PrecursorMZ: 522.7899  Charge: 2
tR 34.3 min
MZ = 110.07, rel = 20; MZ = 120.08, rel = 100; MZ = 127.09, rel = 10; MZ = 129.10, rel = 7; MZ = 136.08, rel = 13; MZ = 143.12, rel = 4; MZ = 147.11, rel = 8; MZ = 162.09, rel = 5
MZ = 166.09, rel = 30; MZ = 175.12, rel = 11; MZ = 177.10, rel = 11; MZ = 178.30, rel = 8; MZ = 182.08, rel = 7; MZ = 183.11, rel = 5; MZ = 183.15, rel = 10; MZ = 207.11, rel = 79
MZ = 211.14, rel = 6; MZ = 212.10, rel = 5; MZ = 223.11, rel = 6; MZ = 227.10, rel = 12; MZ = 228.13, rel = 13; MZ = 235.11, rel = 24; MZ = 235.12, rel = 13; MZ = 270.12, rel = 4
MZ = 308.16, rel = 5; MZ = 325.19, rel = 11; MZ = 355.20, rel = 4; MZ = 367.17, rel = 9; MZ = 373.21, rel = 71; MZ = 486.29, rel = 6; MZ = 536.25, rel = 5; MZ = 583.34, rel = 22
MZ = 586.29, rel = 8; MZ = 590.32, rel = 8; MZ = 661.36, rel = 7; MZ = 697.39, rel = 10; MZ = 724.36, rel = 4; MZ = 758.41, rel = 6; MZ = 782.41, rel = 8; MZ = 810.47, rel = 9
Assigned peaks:
  147.11 y1
  373.21 y3
  486.29 y4
  583.34 y5
  697.39 y6
  810.47 y7
  235.11 b2
  129.10 y1-H2O
  355.20 y3-H2O
  207.11 a2
  183.15 int PL-CO
  211.14 int PL
  212.10 int NP
  227.10 int PE
  228.13 int LN
  325.19 int LNP
  120.08 immonium F
Best candidate: SFLNPLPEK - near certain
PTMs: none | Elemental formula: C49H77N11O14 | Calculated monoisotopic mass: 1043.5651 Da | Mass error: +0.1 ppm | Explained intensity: 66% | Stretches of unproven order: S1-F2, P7-E8

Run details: The specimen is from Scylla paramamosain. Cleaved with trypsin. The measurements used Orbitrap Fusion Lumos as the mass spectrometer and HCD for fragmentation.